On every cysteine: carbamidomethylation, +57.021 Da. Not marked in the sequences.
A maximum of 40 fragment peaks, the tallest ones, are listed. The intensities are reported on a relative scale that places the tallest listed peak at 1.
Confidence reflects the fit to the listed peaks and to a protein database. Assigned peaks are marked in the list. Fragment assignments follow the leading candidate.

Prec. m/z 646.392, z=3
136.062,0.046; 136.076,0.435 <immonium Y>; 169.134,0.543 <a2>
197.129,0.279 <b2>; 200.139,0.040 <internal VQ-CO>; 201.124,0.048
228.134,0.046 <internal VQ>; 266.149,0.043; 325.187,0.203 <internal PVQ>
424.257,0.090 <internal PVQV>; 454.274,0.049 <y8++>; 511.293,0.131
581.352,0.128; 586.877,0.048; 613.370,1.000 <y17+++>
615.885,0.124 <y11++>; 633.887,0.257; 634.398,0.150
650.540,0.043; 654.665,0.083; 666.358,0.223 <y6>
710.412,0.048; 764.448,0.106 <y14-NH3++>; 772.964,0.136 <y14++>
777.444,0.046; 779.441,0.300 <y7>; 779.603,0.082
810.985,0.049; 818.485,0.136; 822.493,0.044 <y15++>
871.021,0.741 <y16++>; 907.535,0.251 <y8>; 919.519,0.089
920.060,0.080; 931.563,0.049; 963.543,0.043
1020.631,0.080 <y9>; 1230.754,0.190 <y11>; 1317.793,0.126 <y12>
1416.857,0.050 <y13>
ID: VPPVQVSPLIKLGRYSAL (near certain)
Mods: none
Chemical formula: C91H153N23O23
Theoretical neutral mass: 1936.1510 Da
Cleavages seen: 11 of 17
Protein's organism: Homo sapiens
Precursor neutral mass: 1936.154 Da

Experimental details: The biological source of the sample is Homo sapiens. Sample conditions: material: glioblastoma cell line cells. MS2 fragmentation method: HCD.